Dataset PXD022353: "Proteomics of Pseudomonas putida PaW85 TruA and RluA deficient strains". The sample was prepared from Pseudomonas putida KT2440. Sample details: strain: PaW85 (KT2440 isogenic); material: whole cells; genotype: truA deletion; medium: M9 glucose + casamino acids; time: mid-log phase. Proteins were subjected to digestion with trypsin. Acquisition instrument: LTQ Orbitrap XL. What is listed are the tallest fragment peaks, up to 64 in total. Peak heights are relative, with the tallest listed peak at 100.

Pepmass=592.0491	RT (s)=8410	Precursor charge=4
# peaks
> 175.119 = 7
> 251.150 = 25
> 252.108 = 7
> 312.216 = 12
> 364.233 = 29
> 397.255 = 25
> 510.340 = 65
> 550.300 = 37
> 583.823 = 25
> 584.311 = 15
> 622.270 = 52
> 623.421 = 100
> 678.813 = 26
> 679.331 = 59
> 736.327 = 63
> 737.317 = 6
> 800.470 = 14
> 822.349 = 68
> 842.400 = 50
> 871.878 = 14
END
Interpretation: HNEEYERVEGLDN[Deamidated]GVILHLK (prob. 40%) or something unlisted (prob. 60%)
Precursor neutral mass: 2364.167 Da
Labelled peaks: {"int(LH)": 251.150, "b2": 252.108, "y5(2+)": 312.216, "int(ILH)": 364.233, "y3": 397.255, "y4": 510.340, "b10(2+)": 622.270, "y5": 623.421, "b11(2+)": 678.813, "b12(2+)": 736.327, "b14(2+)": 822.349, "b15(2+)": 871.878}